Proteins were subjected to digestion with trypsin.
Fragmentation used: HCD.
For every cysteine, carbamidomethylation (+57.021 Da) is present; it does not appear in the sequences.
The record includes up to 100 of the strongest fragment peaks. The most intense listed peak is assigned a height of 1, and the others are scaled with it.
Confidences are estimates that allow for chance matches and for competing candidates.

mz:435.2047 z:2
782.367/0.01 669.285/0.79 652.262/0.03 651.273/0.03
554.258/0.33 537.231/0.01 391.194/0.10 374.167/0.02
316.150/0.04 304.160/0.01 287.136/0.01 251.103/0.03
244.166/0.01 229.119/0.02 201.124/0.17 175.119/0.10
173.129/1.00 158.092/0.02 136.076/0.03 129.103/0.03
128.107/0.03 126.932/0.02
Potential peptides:
1. SLDYSER (99%)
Elemental formula: C36H56N10O15 | Monoisotopic mass: 868.3927 Da | Mass error: +2.5 ppm | Cleavages seen: 6 of 6 | Order not fixed by the main ion series: none
What each peak is: a2 (173.129); y5 (669.285); y4 (554.258); b2 (201.124); y3 (391.194); y1 (175.119); b3 (316.150); internal-YS (251.103); Y immonium (136.076); y5-NH3 (652.262); y5-H2O (651.273); internal-LD (229.119); y1-NH3 (158.092); y3-NH3 (374.167); y2 (304.160); y2-NH3 (287.136); y4-NH3 (537.231); y6 (782.367)